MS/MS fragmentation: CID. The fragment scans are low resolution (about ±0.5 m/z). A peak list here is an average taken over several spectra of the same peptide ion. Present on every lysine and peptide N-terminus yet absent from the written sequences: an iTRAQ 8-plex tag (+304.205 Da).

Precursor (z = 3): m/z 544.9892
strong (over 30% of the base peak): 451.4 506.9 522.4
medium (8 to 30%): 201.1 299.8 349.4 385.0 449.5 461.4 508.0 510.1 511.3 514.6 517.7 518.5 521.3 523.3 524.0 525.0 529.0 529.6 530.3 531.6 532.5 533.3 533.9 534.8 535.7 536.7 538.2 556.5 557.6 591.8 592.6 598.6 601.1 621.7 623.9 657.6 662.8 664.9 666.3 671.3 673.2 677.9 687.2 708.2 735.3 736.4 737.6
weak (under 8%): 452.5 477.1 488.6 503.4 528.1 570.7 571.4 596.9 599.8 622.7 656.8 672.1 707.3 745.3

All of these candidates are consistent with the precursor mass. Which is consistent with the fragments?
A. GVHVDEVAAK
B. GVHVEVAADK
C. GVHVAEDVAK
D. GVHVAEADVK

C, i.e. GVHVAEDVAK. Looking at matched b and y ions, we get 9 for A, 9 for B, 14 for C and 10 for D.

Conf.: very high
Identified fragments:
299.8: b3++
349.4: b4++
385.0: b5++
449.5: b6++
451.4: y1
452.5: y1 13C
461.4: b2
506.9: b7++
522.4: y2
523.3: y2 13C
556.5: b8++
591.8: b9++
621.7: y3
736.4: y4
737.6: y4 13C